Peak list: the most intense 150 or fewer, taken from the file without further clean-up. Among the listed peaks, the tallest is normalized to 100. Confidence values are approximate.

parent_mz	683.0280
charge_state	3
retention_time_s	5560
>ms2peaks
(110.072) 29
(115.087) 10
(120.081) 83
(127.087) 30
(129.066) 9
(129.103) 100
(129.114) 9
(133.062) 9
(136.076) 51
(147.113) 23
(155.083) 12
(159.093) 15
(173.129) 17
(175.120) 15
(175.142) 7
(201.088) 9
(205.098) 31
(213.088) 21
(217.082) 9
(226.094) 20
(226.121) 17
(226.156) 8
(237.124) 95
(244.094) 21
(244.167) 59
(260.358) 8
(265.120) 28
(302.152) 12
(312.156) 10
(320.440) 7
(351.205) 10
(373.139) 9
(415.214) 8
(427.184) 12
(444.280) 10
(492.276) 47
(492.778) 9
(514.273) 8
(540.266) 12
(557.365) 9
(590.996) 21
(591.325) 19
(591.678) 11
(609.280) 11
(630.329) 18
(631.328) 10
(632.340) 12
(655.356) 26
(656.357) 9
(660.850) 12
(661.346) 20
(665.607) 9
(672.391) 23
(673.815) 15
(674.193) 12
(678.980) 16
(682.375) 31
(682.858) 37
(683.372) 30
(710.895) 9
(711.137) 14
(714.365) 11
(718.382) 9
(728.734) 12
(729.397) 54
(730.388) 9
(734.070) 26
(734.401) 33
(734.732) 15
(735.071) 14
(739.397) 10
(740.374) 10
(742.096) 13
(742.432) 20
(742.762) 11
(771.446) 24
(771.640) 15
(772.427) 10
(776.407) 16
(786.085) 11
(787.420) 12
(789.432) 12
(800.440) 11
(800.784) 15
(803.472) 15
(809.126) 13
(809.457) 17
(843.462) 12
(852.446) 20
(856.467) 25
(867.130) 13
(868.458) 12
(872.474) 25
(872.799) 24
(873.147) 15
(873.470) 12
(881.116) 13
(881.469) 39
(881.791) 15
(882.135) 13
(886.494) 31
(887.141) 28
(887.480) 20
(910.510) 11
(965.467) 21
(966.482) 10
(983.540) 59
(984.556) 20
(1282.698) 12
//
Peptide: FGMPGFKAEVPDVDISLPK
Certainty: 99%
Modified residues: none; Elemental formula: C95H147N21O27S; Intensity explained: 32%; Backbone bonds with an ion: 12 of 18; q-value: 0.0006; Protein's organism: Pogona vitticeps; Neutral mass: 2046.062 Da; Order not shown by the fragments: F1-G2, P4-K7, A8-E9, S16-L17
Assignments:
120.08 immonium F
129.10 y1-H2O
147.11 y1
205.10 b2
226.16 y2-H2O
244.17 y2
302.15 int. PGF
312.16 int. VPD
427.18 int. PDVD
444.28 y4
492.28 y9++
492.78 y9++ M+1
540.27 int. PDVDI
557.37 y5
630.33 int. PGFKAE
631.33 int. PGFKAE M+1
655.36 y6-NH3
656.36 y6-NH3 M+1
672.39 y6
771.45 y7
856.47 y16++
886.49 y8
965.47 b9
983.54 y9
1282.70 y12

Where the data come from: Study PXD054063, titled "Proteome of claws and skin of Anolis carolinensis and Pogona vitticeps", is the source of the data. The study covers Anolis carolinensis and Pogona vitticeps. Sample details: material: back skin. Protein digestion was performed with trypsin. Fragmentation was carried out by HCD, with Orbitrap Exploris 480 as the instrument.